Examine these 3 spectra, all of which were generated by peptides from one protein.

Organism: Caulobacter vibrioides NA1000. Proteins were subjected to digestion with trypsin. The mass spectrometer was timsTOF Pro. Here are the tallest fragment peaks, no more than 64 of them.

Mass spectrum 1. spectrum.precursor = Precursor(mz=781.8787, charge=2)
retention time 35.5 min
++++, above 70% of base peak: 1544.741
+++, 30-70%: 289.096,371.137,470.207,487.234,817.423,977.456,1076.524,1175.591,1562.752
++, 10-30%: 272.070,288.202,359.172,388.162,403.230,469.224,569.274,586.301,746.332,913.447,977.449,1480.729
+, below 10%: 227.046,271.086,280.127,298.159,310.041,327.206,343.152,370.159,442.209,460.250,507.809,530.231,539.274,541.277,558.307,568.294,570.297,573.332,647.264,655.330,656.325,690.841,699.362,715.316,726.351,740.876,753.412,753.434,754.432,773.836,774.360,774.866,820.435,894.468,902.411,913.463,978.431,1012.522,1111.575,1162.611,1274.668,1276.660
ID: QC(cam)VVVC(cam)PM(ox)GIDIR
Est. probability: 0.99
Annotated peaks:
y7+ 817.42
y8+ 977.46
p+ 1562.75
y9+ 1076.52
y10+ 1175.59
b4-NH3+ 470.21
b3-NH3+ 371.14
b4+ 487.23
b2+ 289.10
b3+ 388.16
y2+ 288.20
int(C(cam)VV) 359.17
b5+ 586.30
b6+ 746.33
b4-H2O+ 469.22
b2-NH3+ 272.07
b5-NH3+ 569.27
y3+ 403.23
y9-CH4SO+ 1012.52
b2-H2O+ 271.09
a5+ 558.31
b5-H2O+ 568.29
y5+ 573.33
y11+ 1274.67
int(PM(ox)GID) 530.23

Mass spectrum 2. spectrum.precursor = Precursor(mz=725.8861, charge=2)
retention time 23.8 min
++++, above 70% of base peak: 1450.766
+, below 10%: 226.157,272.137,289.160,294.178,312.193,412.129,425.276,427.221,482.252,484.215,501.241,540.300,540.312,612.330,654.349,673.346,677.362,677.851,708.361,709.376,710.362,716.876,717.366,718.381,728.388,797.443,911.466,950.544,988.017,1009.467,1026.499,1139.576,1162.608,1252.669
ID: PTLIDNAPKPDNR
Est. probability: 0.99
Annotated peaks:
p+ 1450.77
y4+ 501.24
y9+ 1026.50
b5+ 540.30
y2+ 289.16
y11+ 1252.67
y12++ 677.36
y8+ 911.47
b3+ 312.19
y10+ 1139.58
p-H2O++ 716.88
b4+ 425.28
p-NH3++ 717.37
b3-H2O+ 294.18
b11+ 1162.61
y9-NH3+ 1009.47
b6+ 654.35
y4-NH3+ 484.22
b7-NH3+ 708.36
y2-NH3+ 272.14
int(PK) 226.16
y6-NH3+ 709.38
b9+ 950.54

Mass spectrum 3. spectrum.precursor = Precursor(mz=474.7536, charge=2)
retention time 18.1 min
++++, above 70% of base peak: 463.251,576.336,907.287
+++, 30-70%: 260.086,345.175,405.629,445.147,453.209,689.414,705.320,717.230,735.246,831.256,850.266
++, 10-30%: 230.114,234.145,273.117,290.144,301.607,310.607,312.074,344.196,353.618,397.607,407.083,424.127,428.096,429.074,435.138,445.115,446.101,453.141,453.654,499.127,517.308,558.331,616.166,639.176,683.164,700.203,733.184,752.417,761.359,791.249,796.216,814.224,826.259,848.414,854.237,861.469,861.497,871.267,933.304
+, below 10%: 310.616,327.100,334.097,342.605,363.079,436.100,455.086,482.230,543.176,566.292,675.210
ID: SGDIITQSK
Est. probability: 0.99
Annotated peaks:
y5+ 576.34
y4+ 463.25
b3+ 260.09
y3-NH3+ 345.18
y6+ 689.41
y3-H2O+ 344.20
y5-H2O+ 558.33
y8+ 861.47
y2+ 234.15

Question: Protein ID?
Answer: Polyferredoxin protein fixG (fixG, A0A0H3C861).

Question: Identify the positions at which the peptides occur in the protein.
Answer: PTLIDNAPKPDNR (2-14), QCVVVCPMGIDIR (288-300), SGDIITQSK (477-485).

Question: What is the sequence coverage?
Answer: That is 35 of 496 residues, so 7%.